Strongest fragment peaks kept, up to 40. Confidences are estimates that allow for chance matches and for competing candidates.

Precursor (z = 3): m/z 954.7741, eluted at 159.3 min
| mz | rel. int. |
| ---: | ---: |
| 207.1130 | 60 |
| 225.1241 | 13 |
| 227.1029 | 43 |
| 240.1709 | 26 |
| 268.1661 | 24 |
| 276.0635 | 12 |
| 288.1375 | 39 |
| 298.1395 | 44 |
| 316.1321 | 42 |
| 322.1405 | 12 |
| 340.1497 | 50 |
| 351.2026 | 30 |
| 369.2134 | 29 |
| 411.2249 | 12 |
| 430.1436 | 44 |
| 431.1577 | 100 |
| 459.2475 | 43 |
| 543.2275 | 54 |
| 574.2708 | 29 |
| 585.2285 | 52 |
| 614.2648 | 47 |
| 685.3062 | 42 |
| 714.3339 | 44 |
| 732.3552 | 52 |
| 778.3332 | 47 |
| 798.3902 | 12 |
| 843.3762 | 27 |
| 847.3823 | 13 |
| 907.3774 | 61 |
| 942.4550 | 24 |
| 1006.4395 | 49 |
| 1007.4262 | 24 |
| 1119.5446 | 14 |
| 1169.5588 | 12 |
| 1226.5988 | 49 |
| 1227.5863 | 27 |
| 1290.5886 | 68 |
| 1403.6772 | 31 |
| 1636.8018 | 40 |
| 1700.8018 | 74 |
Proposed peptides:
  (+42.01)-IC(+57.02)DPGLTSFEPEALGNLVEGM(+15.99)DFHR [high, 90%]
Mods: acetylation on the N-terminus, carbamidomethylation on C2 and oxidation on M21
Share of listed intensity explained: 61%
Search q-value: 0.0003
Protein match: Calcium/calmodulin-dependent protein kinase type II subunit beta (Camk2b, P28652)
Residues: 436-460
Species: Mus musculus
Precursor neutral mass: 2861.300 Da
Fragment ions: {"internal EP": 227.1029, "internal PGL": 268.1661, "internal C(+57.02)D": 276.0635, "a2": 288.1375, "internal PEA": 298.1395, "b2": 316.1321, "internal PGLT": 369.2134, "internal PEAL": 411.2249, "b3": 431.1577, "y3": 459.2475, "y4": 574.2708, "b5": 585.2285, "y6-64": 714.3339, "y6": 778.3332, "y7-64": 843.3762, "y7": 907.3774, "y8": 1006.4395, "y9": 1119.5446, "y11": 1290.5886, "y12": 1403.6772, "y15-64": 1636.8018, "y15": 1700.8018}

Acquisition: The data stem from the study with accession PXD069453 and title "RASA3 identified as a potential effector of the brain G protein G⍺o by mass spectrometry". The sample was taken from Mus musculus. Recorded for this sample: material: whole brain lysate immunoprecipitate; treatment: anti-Gαo IP, GDP; dose: 100 µM nucleotide; extract: gel plug in-gel tryptic digest. The sample was digested using trypsin. Instrument used: Q Exactive Plus.